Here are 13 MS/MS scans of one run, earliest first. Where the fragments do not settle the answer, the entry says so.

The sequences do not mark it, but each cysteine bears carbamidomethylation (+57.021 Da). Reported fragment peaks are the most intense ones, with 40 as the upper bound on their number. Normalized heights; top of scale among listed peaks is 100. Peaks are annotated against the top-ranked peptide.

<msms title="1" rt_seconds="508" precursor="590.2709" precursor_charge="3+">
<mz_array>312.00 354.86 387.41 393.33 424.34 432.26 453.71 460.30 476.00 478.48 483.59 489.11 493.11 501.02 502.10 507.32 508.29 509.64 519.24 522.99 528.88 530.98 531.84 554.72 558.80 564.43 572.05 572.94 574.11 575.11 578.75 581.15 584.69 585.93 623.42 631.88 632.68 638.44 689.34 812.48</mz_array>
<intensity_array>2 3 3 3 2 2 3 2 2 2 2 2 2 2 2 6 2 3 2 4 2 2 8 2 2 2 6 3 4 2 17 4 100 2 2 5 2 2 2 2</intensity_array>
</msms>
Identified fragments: parent-H2O+++ = 584.69, y9++ = 531.84, y5 = 507.32, b10++ = 631.88, y8++ = 453.71, y5 M+1 = 508.29
Rank 1: QNSFDDRRQDSASSR
Probability correct: 0.45
Other contenders: something else, probability 0.55
Measured neutral mass: 1767.791 Da

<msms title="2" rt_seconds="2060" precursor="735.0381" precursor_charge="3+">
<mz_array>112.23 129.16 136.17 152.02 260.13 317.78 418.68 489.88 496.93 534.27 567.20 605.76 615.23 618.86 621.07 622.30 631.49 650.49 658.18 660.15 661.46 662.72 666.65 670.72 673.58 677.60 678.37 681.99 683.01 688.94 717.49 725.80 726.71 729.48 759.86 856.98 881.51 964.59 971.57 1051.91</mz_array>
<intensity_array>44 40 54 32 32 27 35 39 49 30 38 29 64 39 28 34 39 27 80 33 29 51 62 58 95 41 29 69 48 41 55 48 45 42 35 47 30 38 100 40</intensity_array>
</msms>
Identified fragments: nothing assigned
Rank 1: no peptide assigned
Measured neutral mass: 2202.092 Da

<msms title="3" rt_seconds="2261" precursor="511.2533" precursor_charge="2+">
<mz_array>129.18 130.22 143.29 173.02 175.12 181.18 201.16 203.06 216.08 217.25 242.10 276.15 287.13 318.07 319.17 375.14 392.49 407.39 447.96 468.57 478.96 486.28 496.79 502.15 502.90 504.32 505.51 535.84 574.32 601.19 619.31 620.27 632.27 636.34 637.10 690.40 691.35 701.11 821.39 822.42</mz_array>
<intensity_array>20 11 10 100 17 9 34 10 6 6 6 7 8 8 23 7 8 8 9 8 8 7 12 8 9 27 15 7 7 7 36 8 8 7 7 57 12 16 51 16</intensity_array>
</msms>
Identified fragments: a2 = 173.02, y6 = 690.40, y7 = 821.39, y5 = 619.31, b2 = 201.16, y4 = 504.32, y1 = 175.12, y7 M+1 = 822.42, y6 M+1 = 691.35, parent-H2O++ = 502.15, y5 M+1 = 620.27, y4-H2O = 486.28
Rank 1: SLMADESIR
Probability correct: 0.99
Molecular formula: C41H72N12O16S
From protein: Corrinoid adenosyltransferase (BK022_09405, A0A1S1P5D2)
Residues: 118-126
Measured neutral mass: 1020.492 Da

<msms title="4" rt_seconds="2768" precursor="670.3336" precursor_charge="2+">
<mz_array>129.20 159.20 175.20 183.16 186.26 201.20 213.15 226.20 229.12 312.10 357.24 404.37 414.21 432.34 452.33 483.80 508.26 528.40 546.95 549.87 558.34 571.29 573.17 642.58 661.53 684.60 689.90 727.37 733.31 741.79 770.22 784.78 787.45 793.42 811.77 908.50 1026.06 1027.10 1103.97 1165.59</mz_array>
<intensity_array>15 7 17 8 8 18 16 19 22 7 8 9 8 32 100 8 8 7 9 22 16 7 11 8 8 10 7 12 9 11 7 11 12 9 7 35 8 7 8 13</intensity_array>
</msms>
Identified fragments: y7++ = 452.33, b8 = 908.50, y3 = 432.34, y1 = 175.20, y9++ = 558.34, b10 = 1165.59, y6-NH3 = 787.45, b7 = 793.42, y3-H2O = 414.21, parent-H2O++ = 661.53
Rank 1: [Gln->pyro-Glu]-QIPDVTRDQER
Probability correct: 0.65
Other contenders: something else, probability 0.35
Measured neutral mass: 1338.653 Da

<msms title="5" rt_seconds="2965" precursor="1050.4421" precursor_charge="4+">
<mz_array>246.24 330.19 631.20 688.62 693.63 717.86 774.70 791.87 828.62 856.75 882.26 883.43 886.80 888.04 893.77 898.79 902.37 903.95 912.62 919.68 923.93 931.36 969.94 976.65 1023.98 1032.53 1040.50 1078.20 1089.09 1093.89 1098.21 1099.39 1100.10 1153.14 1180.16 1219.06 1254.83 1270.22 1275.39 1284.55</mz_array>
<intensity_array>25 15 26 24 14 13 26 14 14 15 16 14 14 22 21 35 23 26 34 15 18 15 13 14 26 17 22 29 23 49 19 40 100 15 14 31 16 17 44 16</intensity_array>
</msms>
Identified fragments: nothing assigned
Rank 1: not identified
Measured neutral mass: 4197.739 Da

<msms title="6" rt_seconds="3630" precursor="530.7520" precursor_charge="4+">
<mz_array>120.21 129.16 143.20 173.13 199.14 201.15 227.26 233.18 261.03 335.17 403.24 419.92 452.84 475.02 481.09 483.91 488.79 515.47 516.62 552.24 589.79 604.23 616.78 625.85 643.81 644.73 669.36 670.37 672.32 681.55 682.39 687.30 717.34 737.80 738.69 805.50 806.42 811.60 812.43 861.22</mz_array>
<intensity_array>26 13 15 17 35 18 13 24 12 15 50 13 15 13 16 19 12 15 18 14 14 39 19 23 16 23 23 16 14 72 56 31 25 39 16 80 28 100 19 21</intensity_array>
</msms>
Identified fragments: nothing assigned
Rank 1: unidentified
Measured neutral mass: 2118.979 Da

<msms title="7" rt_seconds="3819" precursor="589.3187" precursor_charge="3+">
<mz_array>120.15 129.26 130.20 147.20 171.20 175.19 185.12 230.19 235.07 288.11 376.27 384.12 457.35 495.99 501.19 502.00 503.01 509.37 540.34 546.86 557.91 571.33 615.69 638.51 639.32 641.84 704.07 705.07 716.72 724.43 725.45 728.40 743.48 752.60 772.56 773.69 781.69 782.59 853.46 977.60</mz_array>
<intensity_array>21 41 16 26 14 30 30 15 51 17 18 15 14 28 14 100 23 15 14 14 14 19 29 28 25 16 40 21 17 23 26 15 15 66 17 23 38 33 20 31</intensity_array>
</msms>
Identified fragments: nothing assigned
Rank 1: not identified
Measured neutral mass: 1764.934 Da

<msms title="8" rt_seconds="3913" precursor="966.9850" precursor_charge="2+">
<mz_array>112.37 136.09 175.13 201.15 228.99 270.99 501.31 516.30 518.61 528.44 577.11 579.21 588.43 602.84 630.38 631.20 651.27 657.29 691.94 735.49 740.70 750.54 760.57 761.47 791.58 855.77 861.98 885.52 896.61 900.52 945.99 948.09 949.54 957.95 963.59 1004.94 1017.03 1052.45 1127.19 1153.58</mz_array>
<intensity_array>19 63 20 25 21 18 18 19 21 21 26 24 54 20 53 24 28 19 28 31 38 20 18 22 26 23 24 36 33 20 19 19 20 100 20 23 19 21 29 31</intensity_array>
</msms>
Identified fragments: nothing assigned
Rank 1: no peptide assigned
Measured neutral mass: 1931.955 Da

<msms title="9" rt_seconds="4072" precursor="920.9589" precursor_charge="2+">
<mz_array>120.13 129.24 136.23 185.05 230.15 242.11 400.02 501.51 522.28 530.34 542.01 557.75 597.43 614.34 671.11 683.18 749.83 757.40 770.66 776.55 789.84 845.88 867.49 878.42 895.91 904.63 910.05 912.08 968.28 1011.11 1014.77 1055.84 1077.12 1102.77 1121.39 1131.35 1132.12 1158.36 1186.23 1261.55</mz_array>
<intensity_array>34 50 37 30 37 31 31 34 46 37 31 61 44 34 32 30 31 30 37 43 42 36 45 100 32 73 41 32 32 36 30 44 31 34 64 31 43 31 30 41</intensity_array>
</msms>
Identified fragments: nothing assigned
Rank 1: no peptide assigned
Measured neutral mass: 1839.903 Da

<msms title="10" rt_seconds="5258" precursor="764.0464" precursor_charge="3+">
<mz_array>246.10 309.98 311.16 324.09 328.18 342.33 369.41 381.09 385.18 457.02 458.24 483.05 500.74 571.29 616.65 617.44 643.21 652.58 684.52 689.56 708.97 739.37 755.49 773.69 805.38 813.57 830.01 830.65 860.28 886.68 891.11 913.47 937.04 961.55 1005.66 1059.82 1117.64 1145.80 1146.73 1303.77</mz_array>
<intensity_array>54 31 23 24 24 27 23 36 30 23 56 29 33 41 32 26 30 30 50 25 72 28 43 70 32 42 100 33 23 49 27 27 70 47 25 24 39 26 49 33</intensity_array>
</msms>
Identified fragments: y15++ = 830.01, y17++ = 937.04, y16++ = 886.68, y8 = 961.55, y10 = 1117.64, y5 = 616.65, y20++ = 1059.82, b9 or y7 = 860.28
Rank 1: GDGGMTLVELAEGVTEDEIRAK
Probability correct: 0.90
Molecular formula: C95H160N26O37S
From protein: CoA transferase subunit B (KEC54_16290, A0AAX3WD46)
Residues: 188-209
Measured neutral mass: 2289.117 Da

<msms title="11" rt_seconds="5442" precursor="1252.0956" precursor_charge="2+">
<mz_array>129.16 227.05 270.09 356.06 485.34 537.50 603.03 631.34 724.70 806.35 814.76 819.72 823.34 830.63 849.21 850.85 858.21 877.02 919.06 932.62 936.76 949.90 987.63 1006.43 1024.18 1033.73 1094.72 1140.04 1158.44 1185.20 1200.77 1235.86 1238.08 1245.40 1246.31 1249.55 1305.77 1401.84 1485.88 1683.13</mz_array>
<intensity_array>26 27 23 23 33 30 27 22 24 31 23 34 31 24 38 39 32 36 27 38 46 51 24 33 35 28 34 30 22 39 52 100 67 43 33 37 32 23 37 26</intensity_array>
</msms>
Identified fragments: nothing assigned
Rank 1: unknown
Measured neutral mass: 2502.177 Da

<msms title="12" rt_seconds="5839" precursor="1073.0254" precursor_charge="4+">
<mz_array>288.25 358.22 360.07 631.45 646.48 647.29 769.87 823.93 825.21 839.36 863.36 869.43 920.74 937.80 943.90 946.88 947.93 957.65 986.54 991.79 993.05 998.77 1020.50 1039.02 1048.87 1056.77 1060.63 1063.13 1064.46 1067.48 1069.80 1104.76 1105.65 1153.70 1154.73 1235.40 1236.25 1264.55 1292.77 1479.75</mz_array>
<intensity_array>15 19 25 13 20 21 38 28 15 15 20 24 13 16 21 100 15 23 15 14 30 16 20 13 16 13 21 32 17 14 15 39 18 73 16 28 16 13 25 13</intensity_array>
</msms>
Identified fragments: y18++ = 946.88, y22++ = 1153.70, b10 = 1104.76, y22+++ = 769.87, y23++ = 1235.40, y23+++ = 823.93, y24++ = 1292.77, y26+++ = 943.90, y5 = 646.48, b8 = 863.36, b10 M+1 = 1105.65, b9 = 991.79
Rank 1: EAGHEILLQLPMEPFDYPDSDPGPQTLLASARPGENLDR
Probability correct: 0.85
Other contenders: something else, probability 0.15
Molecular formula: C188H290N50O63S
Measured neutral mass: 4288.072 Da

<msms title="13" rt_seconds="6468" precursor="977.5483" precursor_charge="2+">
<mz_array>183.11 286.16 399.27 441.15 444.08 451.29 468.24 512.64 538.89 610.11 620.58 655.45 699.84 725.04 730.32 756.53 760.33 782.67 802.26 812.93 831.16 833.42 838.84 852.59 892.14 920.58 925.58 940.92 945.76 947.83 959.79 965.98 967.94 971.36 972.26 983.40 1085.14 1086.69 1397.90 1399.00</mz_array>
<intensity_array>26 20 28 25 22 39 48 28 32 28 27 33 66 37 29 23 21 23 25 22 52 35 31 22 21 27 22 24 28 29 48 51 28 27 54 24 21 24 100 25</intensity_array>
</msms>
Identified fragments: y12 = 1397.90, y12++ = 699.84, y6 = 730.32, y12 M+1 = 1399.00, y9 = 1086.69, b5 = 444.08, b3 = 286.16
Rank 1: GVEASLPTIQEVIDLTIR
Probability correct: 0.35
Other contenders: something else, probability 0.65
Measured neutral mass: 1953.082 Da

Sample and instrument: The biological material was derived from Methylorubrum extorquens PA1. Sample details: strain: PA1; material: bacterial cells. The protease used was trypsin. The instrument was Orbitrap Fusion, and the fragmentation method was HCD. Low-resolution MS/MS; allow 0.5 m/z on fragment masses.